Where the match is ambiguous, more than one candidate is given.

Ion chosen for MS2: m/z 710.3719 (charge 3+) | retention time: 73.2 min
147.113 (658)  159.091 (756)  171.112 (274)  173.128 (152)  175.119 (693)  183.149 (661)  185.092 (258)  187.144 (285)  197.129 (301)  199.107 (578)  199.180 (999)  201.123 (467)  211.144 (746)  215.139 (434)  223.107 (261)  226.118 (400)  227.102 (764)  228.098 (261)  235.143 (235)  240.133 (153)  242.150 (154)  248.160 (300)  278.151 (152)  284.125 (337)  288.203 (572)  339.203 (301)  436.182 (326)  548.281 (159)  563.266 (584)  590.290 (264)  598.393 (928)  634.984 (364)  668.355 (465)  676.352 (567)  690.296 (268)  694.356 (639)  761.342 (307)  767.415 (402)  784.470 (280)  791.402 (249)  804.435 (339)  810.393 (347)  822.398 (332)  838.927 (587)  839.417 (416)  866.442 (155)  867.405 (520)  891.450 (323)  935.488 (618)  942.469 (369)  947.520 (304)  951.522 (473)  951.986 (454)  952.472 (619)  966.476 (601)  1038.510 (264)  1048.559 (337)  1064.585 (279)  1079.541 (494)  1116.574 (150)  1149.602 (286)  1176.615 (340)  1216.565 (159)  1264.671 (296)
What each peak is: 147.113 = y1 | 199.180 = a2 | 248.160 = y2 | 284.125 = internal PEG | 563.266 = y5 | 634.984 = y17^3 | 676.352 = y6 | 804.435 = y7 | 838.927 = y15^2 | 951.522 = y8 | 951.986 = y17^2 | 1064.585 = y9 | 1264.671 = y11
Shortlist:
1. LIPEGPEEEALFKLGEETK: confident
Calculated monoisotopic mass: 2128.0940 Da
Intensity explained: 24%
Bonds covered: 10 of 18
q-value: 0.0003
Order not fixed by the main ion series: P3-E4, G5-E8, E9-A10, G15-E17

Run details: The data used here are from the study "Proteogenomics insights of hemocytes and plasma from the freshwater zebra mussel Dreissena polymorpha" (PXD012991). The material is from Dreissena polymorpha. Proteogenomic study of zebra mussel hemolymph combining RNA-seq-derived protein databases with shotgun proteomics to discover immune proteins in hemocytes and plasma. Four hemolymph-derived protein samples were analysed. Enzyme used for proteolysis: trypsin. Measured on Q Exactive.